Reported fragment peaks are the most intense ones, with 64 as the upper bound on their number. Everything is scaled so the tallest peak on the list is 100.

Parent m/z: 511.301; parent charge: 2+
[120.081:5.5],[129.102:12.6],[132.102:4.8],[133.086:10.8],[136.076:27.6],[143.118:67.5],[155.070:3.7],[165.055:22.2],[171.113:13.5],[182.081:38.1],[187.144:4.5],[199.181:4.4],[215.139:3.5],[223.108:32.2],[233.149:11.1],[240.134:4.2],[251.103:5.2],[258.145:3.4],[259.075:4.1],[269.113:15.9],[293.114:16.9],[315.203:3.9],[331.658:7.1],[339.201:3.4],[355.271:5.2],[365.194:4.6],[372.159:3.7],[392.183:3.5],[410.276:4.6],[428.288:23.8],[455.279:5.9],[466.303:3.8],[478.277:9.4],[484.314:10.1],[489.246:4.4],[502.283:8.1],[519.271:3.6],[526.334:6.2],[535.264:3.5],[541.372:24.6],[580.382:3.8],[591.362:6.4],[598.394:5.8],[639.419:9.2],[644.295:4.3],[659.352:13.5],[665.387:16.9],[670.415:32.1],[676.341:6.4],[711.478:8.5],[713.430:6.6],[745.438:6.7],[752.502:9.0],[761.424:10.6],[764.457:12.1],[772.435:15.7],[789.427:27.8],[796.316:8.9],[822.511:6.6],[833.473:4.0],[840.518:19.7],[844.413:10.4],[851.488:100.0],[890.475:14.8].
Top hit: AVSVKLLEY
Certainty: confident
Mods: none | Chemical formula: C48H80N10O14 | Calculated monoisotopic mass: 1020.5855 Da | Intensity explained: 49% | Bonds covered: 6 of 8 | Protein match: Bcl-2-like protein 15 (BCL2L15, Q5TBC7) | Residues: 114-122 | Protein's organism: Homo sapiens | Neutral mass: 1020.587 Da | Residues the ladder does not order: A1-V2, K5-L6
Ions assigned: 182.081: y1, 665.387: y5, 764.457: y6, 851.488: y7, 171.113: b2, 258.145: b3, 598.394: b6, 711.478: b7, 840.518: b8, 293.114: y2-H2O, 833.473: y7-H2O, 240.134: b3-H2O, 339.201: b4-H2O, 580.382: b6-H2O, 822.511: b8-H2O, 143.118: a2, 315.203: SVK internal, 355.271: KLL internal, 428.288: SVKL internal, 484.314: KLLE internal, 136.076: immonium Y

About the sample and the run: organism=Homo sapiens. Conditions of this sample: material: primary tumor tissue (colon); clinical group: colorectal adenocarcinoma; extract: HLA class I peptides (W6/32 immunoprecipitation). The peptides went into the measurement without being digested by a protease. Run on Orbitrap Ascend.